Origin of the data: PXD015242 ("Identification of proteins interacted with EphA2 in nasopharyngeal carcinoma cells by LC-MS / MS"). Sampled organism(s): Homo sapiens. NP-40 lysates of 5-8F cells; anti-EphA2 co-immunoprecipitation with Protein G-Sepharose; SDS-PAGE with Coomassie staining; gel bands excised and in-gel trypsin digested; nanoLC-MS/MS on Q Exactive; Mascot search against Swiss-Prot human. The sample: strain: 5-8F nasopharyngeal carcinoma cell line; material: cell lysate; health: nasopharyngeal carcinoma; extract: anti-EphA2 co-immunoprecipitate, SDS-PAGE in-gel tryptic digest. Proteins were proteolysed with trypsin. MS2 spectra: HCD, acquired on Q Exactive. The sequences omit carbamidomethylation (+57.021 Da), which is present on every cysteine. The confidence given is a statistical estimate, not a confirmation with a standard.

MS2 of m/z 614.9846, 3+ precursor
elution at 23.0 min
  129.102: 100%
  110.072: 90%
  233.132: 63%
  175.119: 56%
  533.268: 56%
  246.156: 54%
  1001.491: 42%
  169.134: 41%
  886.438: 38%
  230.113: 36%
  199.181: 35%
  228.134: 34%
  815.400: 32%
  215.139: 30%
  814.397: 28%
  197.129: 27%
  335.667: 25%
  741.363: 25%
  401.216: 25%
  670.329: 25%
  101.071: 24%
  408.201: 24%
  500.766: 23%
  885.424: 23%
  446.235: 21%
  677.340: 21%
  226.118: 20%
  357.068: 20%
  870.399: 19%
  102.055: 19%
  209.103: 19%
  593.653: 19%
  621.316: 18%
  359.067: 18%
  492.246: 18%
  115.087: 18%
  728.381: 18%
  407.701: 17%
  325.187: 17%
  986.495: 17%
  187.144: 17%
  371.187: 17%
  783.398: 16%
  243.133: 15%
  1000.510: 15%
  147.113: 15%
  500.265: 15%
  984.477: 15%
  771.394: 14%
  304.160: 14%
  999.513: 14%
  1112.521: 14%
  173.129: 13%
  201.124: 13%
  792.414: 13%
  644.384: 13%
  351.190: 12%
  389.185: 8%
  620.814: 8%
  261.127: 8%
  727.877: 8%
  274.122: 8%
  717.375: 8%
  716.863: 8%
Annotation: 175.119 y(1), 246.156 y(2), 446.235 y(4), 533.268 y(5), 670.329 y(6), 335.667 y(6)++, 741.363 y(7), 371.187 y(7)++, 870.399 y(8), 492.246 y(9)++, 1112.521 y(10), 620.814 y(11)++, 727.877 y(13)++, 261.127 b(2), 389.185 b(3), 783.398 y(14)-NH3++, 197.129 b(2)-CH4SO, 325.187 b(3)-CH4SO, 233.132 a(2), 593.653 p-CH4SO+++, 101.071 immonium Q, 102.055 immonium E, 110.072 immonium H
Assignment: M[Oxidation]LQTLKELEAHSAEAR - near certain, 99%
Modified residues: oxidation on M1
Calculated monoisotopic mass: 1841.9305 Da
Intensity explained: 41%
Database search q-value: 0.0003
Species: Homo sapiens
Order taken from the database: M1-L2, T4-L5, A13-E14